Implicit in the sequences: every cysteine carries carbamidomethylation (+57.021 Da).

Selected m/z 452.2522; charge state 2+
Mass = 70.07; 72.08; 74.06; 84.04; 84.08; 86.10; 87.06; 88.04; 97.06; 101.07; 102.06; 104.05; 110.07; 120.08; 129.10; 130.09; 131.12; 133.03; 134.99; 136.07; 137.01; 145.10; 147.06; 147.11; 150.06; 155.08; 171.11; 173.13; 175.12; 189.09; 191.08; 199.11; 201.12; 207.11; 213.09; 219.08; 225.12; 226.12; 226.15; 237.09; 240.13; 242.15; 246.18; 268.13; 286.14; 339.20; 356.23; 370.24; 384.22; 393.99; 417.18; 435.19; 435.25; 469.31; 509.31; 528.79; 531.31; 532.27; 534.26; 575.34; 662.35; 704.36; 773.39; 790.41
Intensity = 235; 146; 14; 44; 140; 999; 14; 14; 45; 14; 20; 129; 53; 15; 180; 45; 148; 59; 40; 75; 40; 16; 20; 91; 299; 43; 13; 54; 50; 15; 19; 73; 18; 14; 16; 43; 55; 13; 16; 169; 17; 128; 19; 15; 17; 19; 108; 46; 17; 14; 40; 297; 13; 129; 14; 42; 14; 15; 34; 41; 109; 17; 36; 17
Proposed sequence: LQKVPTSM
Probability correct: 0.99
Mods: none
Monoisotopic mass: 902.4895 Da
Precursor mass error: +0.3 ppm
Backbone bonds with an ion: 6 of 7
Observed mass: 902.490 Da
Fragment ions: imm P (70.07); imm V (72.08); imm T (74.06); imm Q-NH3 (84.04); imm K-NH3 (84.08); imm L/I (86.10); imm Q (101.07); imm M (104.05); y1 (150.06); internal PT-CO (171.11); internal TS (189.09); internal PT (199.11); y2-H2O (219.08); b2-NH3 (225.12); b4-H2O^2 (226.15); y2 (237.09); b2 (242.15); internal PTS-H2O (268.13); internal PTS (286.14); internal QKV (356.23); b3 (370.24); y4-H2O (417.18); y4 (435.19); b4 (469.31); y5 (534.26); y6 (662.35); y7-NH3 (773.39); y7 (790.41)

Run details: The study covers Macaca mulatta and Rattus norvegicus. Experimental condition: material: dorsolateral prefrontal cortex; time: 25.3 years of age; age group: aged; extract: heat-stable fraction, total lysate (unenriched). Digested with trypsin. The measurements were made on Q Exactive.